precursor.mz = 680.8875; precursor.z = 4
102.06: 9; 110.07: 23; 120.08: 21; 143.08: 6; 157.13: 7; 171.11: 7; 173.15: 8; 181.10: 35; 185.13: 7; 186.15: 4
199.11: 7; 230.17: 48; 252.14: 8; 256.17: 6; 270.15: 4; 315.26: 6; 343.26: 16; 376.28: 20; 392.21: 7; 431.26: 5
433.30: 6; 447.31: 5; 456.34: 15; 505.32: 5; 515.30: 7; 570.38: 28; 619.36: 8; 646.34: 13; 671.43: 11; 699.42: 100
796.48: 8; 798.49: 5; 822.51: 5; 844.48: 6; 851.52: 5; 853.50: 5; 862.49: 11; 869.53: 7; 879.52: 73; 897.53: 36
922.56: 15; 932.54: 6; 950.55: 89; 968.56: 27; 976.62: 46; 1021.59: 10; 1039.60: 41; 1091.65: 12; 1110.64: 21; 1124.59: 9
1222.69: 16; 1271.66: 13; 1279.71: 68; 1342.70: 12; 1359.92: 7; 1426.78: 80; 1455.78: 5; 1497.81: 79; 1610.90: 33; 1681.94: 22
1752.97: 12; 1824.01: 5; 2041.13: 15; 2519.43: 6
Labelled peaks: 376.28 [y1 +K(tmt)] | 505.32 [y2 +E] | 619.36 [y3 +N] | 976.62 [y4 +K(tmt)] | 1091.65 [y5 +D] | 1222.69 [y6 +M] | 1279.71 [y7 +G] | 1426.78 [y8 +F] | 1497.81 [y9 +A] | 1610.90 [y10 +L] | 1681.94 [y11 +A] | 1752.97 [y12 +A] | 1824.01 [y13 +A] | 343.26 [b1 +(tmt)-I] | 456.34 [b2 +I] | 570.38 [b3 +N] | 699.42 [b4 +E] | 796.48 [b5 +P] | 897.53 [b6 +T] | 968.56 [b7 +A] | 1039.60 [b8 +A] | 1110.64 [b9 +A] | 1124.59 [y17-NH3(2+)] | 879.52 [b6-H2O] | 950.55 [b7-H2O] | 1021.59 [b8-H2O] | 315.26 [a1] | 671.43 [a4] | 869.53 [a6] | 143.08 [int. AA] | 157.13 [int. AL-CO] | 171.11 [int. PT-CO] | 181.10 [int. PT-H2O] | 185.13 [int. AL] | 199.11 [int. PT] | 252.14 [int. PTA-H2O] | 256.17 [int. AAL] | 270.15 [int. PTA] | 102.06 [E immonium] | 120.08 [F immonium] | 230.17 [cleaved tag]
Peptide call: (tmt)-IINEPTAAALAFGMDK(tmt)NEK(tmt) (confidence 99%)
Modified residues: a TMT 6/10/11-plex tag on the N-terminus, a TMT 6/10/11-plex tag on K16 and a TMT 6/10/11-plex tag on K19 | Chemical formula: C113[13C]12H205N26[15N]3O35S | Bond coverage: 18 of 18 | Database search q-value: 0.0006 | Neutral mass: 2719.521 Da

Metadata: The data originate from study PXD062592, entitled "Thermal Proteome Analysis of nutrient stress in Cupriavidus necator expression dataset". The sample comes from Cupriavidus necator H16. Experimental condition: strain: H16; material: cells. The proteins underwent trypsin digestion. The mass spectrometer was Q Exactive. Fragment m/z values are singly charged equivalents where a charge could be assigned, and as recorded otherwise.